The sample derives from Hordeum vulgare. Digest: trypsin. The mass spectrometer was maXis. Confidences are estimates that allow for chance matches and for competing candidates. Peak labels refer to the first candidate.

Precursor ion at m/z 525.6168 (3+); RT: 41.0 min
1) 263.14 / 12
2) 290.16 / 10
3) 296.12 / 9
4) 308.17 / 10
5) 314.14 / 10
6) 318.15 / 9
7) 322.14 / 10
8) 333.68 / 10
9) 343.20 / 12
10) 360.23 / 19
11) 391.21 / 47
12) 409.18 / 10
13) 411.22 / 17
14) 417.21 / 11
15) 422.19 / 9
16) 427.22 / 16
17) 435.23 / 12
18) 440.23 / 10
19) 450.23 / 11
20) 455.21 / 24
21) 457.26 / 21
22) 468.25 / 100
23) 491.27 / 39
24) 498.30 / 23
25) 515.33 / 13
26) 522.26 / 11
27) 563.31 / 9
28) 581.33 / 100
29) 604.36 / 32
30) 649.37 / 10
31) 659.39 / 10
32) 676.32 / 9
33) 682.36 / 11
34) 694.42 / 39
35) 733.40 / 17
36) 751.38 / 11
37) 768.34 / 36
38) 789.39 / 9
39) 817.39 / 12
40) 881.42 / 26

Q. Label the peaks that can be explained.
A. 411.22 (y3 +YTK), 468.25 (y4 +G), 581.33 (y5 +I), 694.42 (y6 +I), 318.15 (b3 +M(ox)GL), 455.21 (b4 +H), 768.34 (b7 +PSE), 881.42 (b8 +I), 450.23 (y4-H2O), 391.21 (b4-CH4SO), 296.12 (PSE-H2O internal), 308.17 (GLH internal), 314.14 (PSE internal), 322.14 (GYT internal), 427.22 (PSEI internal), 435.23 (IGYT internal)

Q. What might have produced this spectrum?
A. M(ox)GLHPSEIIIGYTK, high

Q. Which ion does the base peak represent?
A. mz=581.33; ion=y5; description=the last 5 residues (IGYTK), charge 1+

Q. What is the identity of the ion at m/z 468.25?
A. m/z 468.25 represents y4, namely the last 4 residues (GYTK), charge 1+.